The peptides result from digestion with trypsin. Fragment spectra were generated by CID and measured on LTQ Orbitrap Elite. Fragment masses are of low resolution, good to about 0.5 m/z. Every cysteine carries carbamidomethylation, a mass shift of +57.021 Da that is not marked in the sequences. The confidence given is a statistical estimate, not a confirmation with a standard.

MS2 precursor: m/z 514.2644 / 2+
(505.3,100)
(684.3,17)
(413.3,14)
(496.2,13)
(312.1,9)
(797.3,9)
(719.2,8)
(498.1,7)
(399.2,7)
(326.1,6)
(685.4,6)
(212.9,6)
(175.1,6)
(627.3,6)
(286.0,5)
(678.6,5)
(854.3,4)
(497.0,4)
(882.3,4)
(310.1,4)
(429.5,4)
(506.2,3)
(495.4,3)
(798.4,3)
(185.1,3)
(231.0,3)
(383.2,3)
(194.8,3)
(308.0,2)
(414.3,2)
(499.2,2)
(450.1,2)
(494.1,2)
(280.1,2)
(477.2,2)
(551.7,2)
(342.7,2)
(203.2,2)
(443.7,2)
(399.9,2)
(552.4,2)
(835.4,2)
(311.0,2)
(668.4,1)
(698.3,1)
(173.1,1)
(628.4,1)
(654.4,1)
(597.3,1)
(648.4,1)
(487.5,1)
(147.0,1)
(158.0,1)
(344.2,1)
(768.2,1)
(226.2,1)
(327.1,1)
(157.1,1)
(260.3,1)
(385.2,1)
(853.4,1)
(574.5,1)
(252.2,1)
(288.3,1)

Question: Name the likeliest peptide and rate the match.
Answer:
* ETLGDVTHR: 99%

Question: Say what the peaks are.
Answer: 175.1 [y1 +R], 312.1 [y2 +H], 413.3 [y3 +T], 627.3 [y5 +DV], 684.3 [y6 +G], 797.3 [y7 +L], 399.2 [y7++], 231.0 [b2 +ET], 494.1 [y4-H2O], 212.9 [b2-H2O], 326.1 [b3-H2O], 383.2 [b4-H2O], 498.1 [b5-H2O], 505.3 [prec-H2O++], 414.3 [y3 iso1], 628.4 [y5 iso1], 685.4 [y6 iso1], 798.4 [y7 iso1]

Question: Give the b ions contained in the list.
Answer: b2.

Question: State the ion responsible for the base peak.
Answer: m/z 505.3 represents prec-H2O++, namely the whole peptide after loss of water.

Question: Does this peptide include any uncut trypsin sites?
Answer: Missed cleavages: none.

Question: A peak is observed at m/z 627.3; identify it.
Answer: m/z 627.3 corresponds to y5, i.e. the last 5 residues (DVTHR), charge 1+.